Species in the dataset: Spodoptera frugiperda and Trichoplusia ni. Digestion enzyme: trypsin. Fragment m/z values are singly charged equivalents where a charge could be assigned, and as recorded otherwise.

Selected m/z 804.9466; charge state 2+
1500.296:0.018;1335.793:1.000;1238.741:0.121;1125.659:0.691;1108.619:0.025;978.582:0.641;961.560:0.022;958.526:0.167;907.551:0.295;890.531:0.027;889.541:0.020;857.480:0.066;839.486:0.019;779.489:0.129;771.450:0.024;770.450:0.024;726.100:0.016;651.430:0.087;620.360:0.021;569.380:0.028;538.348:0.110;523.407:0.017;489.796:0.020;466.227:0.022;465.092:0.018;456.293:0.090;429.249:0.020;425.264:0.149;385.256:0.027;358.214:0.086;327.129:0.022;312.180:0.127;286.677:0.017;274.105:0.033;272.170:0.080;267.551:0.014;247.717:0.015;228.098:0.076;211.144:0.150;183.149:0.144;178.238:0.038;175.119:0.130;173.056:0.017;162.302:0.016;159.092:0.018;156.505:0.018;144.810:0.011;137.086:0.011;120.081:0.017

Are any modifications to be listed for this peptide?
No reportable modification.

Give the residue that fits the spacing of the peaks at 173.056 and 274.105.
Delta = 101.049; match: threonine (T) (residue mass 101.048).

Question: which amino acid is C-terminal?
Residue: arginine (R).

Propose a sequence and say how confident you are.
1) DGTPLFAQQLLLHR (almost certain)

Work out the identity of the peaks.
1335.793: y11, 1125.659: y9, 978.582: y8, 907.551: y7, 211.144: int(PL), 425.264: y3, 183.149: int(PL-CO), 175.119: y1, 779.489: y6, 312.180: y2, 1238.741: y10, 538.348: y4, 651.430: y5, 358.214: int(PLF), 274.105: b3, 890.531: y7-NH3, 1108.619: y9-NH3, 961.560: y8-NH3, 466.227: b5-H2O, 489.796: y8^2+, 429.249: int(PLFA), 120.081: imm F, 173.056: b2

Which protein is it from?
Insulin-degrading enzyme (LOC113505516, A0A7E5WU41, Trichoplusia ni), residues 742 to 755.

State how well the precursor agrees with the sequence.
Using the theoretical m/z of 804.9465, one obtains an error of +0.2 ppm.